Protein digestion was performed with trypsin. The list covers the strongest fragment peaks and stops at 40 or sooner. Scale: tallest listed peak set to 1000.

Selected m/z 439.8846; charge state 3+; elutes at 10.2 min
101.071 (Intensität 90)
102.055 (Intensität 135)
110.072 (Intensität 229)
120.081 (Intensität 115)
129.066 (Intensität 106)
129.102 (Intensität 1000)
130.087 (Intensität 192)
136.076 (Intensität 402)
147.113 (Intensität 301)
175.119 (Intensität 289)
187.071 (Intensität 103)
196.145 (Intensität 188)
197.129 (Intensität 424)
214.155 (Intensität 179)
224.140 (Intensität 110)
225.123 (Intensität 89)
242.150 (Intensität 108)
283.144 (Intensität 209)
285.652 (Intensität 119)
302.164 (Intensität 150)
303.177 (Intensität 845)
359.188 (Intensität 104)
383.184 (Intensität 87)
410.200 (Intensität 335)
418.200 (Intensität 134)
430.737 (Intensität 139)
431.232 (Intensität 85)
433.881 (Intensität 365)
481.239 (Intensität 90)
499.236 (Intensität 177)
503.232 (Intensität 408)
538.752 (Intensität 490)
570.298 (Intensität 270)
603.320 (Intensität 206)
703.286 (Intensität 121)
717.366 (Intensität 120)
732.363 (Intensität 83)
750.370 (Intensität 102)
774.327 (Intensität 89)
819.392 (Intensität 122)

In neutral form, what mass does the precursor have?
That works out to 1316.632 Da: (m/z − 1.00728) × 3.

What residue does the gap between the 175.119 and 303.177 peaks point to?
The gap amounts to 128.058; the matching residue is glutamine (Q) at residue mass 128.059.

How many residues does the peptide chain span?
A total of 12 residues.

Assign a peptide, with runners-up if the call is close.
QLAGESEGKDQR (0.99)

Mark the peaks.
y1 +R (175.119), y2 +Q (303.177), y3 +D (418.200), y5 +GK (603.320), y5(2+) (302.164), y6 +E (732.363), y7 +S (819.392), y7(2+) (410.200), y9(2+) +GE (503.232), y10(2+) +A (538.752), b2 +QL (242.150), b2-H2O (224.140), b2-NH3 (225.123), b5-H2O (481.239), b10-H2O(2+) (499.236), a1 (101.071), a2 (214.155), parent-H2O(3+) (433.881), int. AG (129.066), int. GE (187.071), imm E (102.055)